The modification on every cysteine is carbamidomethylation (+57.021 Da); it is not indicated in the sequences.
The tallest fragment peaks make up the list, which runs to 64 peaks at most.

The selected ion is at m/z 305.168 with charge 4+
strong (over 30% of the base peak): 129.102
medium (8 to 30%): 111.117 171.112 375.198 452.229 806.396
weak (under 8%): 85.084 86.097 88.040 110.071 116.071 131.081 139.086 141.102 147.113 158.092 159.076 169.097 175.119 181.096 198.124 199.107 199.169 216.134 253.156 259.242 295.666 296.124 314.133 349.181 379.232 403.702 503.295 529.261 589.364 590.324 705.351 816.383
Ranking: {"VSKPTDSKAER": 0.99}
PTMs: none
Theoretical neutral mass: 1216.6412 Da
Explained intensity: 34%
Taxon: Homo sapiens
Neutral mass: 1216.643 Da
Residues the ladder does not order: V1-K3, A9-E10
Peak assignments: 88.040 [immonium D]; 158.092 [y1-NH3]; 169.097 [b2-H2O]; 175.119 [y1]; 295.666 [y5²⁺]; 296.124 [int PTD-H2O]; 314.133 [int PTD]; 349.181 [b7-H2O²⁺]; 375.198 [y3]; 403.702 [y7²⁺]; 452.229 [y8²⁺]; 503.295 [y4]; 529.261 [int PTDSK]; 590.324 [y5]; 705.351 [y6]; 806.396 [y7]

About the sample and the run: Sample source (organism): Homo sapiens. Recorded for this sample: material: cultured cells; fraction: HILIC fraction 14. Peptides were generated by digestion with trypsin. Fragmentation type: HCD.